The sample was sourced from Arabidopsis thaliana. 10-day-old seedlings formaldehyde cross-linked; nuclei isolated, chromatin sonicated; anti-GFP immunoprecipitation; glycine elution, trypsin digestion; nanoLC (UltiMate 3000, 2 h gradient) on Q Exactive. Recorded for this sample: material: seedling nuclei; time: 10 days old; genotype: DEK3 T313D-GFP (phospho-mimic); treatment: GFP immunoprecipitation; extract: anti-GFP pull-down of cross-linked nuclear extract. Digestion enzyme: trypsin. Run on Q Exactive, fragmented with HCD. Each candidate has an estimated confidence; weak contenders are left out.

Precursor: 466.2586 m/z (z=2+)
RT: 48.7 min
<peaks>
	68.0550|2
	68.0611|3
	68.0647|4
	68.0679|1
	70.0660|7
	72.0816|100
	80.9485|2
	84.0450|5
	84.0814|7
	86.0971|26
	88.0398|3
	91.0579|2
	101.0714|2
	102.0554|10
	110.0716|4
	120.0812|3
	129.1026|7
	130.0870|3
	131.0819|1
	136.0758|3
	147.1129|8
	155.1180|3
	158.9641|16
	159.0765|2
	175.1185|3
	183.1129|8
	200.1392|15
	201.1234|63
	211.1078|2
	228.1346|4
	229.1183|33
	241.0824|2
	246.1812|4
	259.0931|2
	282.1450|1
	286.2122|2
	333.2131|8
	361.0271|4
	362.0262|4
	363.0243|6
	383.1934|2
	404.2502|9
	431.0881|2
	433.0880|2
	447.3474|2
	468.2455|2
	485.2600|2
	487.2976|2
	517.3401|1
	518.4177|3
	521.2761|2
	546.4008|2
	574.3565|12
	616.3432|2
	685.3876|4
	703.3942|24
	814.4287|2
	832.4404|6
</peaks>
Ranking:
1. VEEGLASVK (99%)
Formula: C40H70N10O15
Intensity explained: 73%
Bond coverage: 7 of 8
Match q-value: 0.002
Measured neutral mass: 930.503 Da
Matched peaks:
immonium V	72.0816
immonium E-H2O	84.0450
immonium K-NH3	84.0814
immonium L/I	86.0971
immonium E	102.0554
y1-H2O	129.1026
y1-NH3	130.0870
internal AS-CO	131.0819
y1	147.1129
internal AS	159.0765
a2	201.1234
b2-H2O	211.1078
b2	229.1183
internal EE-H2O	241.0824
y2	246.1812
internal EE	259.0931
y3	333.2131
y4	404.2502
y6	574.3565
y7-H2O	685.3876
y7	703.3942
y8-H2O	814.4287
y8	832.4404